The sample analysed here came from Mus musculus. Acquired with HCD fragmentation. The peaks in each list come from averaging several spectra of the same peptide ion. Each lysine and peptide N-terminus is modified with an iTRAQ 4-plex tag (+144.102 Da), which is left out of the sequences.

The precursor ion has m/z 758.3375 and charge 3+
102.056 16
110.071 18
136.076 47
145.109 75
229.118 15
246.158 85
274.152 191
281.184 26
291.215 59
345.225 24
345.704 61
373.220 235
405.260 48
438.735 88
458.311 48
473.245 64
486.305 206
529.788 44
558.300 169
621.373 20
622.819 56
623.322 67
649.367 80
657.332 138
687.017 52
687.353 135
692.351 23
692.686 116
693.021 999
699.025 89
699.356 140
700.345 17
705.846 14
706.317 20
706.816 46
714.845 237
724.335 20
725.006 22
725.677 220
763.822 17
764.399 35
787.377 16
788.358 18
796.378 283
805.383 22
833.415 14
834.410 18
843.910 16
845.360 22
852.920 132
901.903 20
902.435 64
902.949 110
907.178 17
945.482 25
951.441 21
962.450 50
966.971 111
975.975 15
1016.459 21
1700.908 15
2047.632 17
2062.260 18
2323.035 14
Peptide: EVLYDS(+79.97)EGLS(+79.97)ADERGGK (almost certain, 99%)
Chemical formula: C84[13C]6H147N23[15N]2O39P2 | Backbone bonds with an ion: 10 of 16 | Organism: Mus musculus
Assignments: imm(E) = 102.056, imm(Y) = 136.076, cleaved tag = 145.109, a1 = 246.158, b1 = 274.152, y4++ = 281.184, y1 = 291.215, a2 = 345.225, y5++ = 345.704, b2 = 373.220, y3 = 405.260, y7++ = 438.735, a3 = 458.311, y8-H3PO4++ = 473.245, b3 = 486.305, y9-H3PO4++ = 529.788, y10-H3PO4++ = 558.300, a4 = 621.373, y11-H3PO4++ = 622.819, y11-H3PO4++ iso1 = 623.322, b4 = 649.367, y12-H3PO4++ = 706.317, precursor-H3PO4+++ = 725.677, b5 = 764.399, b6-H3PO4 = 833.415, y14-H3PO4++ = 845.360, y15-H3PO4++ = 901.903, y8-H3PO4 = 945.482, y16-H3PO4++ = 951.441, b7-H3PO4 = 962.450